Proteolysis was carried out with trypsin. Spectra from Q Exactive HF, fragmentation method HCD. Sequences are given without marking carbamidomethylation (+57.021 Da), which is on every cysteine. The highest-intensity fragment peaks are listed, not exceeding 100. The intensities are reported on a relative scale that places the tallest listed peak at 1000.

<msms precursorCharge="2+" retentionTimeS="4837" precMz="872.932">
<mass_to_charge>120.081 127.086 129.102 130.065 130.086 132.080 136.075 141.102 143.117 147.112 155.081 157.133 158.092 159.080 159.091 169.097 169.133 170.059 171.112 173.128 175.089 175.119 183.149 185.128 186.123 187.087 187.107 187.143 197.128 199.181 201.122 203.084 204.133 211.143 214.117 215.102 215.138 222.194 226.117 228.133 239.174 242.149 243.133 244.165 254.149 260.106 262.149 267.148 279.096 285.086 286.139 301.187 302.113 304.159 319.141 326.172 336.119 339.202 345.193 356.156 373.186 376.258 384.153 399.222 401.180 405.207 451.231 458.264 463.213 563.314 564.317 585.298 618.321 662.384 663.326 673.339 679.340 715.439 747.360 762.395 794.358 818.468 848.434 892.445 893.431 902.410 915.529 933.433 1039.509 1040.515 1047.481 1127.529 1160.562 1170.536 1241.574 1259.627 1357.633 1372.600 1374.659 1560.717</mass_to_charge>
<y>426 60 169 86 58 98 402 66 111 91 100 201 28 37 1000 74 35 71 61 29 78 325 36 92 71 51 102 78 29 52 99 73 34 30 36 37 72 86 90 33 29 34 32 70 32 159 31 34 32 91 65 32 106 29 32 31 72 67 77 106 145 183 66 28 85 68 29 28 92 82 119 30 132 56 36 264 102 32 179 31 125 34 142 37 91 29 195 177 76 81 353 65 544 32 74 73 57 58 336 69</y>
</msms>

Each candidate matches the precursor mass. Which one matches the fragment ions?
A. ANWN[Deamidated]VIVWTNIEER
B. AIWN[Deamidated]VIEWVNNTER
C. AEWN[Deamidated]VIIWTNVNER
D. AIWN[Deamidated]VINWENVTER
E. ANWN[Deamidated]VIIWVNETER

The answer is D. b and y ions with a match: 2 for A, 10 for B, 2 for C, 14 for D and 5 for E.

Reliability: firm, 99%
What each peak is: 175.119 y1, 304.159 y2, 405.207 y3, 618.321 y5, 747.360 y6, 933.433 y7, 1047.481 y8, 1160.562 y9, 1259.627 y10, 1374.659 y11, 1560.717 y12, 185.128 b2, 585.298 b5, 1127.529 b9, 1241.574 b10, 158.092 y1-NH3, 1357.633 y11-NH3, 157.133 a2, 401.180 WN[Deamidated]V internal, 159.091 imm W